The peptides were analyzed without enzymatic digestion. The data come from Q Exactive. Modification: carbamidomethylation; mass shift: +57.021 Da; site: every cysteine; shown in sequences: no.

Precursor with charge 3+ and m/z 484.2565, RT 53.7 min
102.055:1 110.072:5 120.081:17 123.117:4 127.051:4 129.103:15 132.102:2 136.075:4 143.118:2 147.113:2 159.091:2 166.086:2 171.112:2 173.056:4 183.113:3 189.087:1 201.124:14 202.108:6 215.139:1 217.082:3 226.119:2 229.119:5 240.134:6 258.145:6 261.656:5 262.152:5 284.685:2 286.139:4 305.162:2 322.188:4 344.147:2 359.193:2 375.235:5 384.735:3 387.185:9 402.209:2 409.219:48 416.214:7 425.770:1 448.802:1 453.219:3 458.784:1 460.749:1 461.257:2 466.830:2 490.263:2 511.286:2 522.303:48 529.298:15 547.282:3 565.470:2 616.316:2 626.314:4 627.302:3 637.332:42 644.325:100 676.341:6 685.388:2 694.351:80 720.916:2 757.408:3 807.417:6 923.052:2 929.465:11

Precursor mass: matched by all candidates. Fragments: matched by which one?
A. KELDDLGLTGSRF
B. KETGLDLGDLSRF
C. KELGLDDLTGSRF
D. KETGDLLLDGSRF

KETGLDLGDLSRF, candidate B. Tally of matched b and y ions: 4 for A, 14 for B, 4 for C and 9 for D.

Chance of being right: 99%
Ions assigned: imm E at 102.055, imm F at 120.081, internal GL-CO at 143.118, y1 at 166.086, internal GL at 171.112, internal GD at 173.056, internal LS-H2O at 183.113, internal LS at 201.124, internal LD at 229.119, b2-H2O at 240.134, b2 at 258.145, y4^2+ at 261.656, internal GLD at 286.139, y2-NH3 at 305.162, y2 at 322.188, b3 at 359.193, internal TGLD at 387.185, y3 at 409.219, b4 at 416.214, y8-NH3^2+ at 453.219, b5-H2O at 511.286, y4 at 522.303, b5 at 529.298, b6-H2O at 626.314, b6-NH3 at 627.302, y5 at 637.332, b6 at 644.325, y6-H2O at 676.341, y6 at 694.351, b7 at 757.408, b9 at 929.465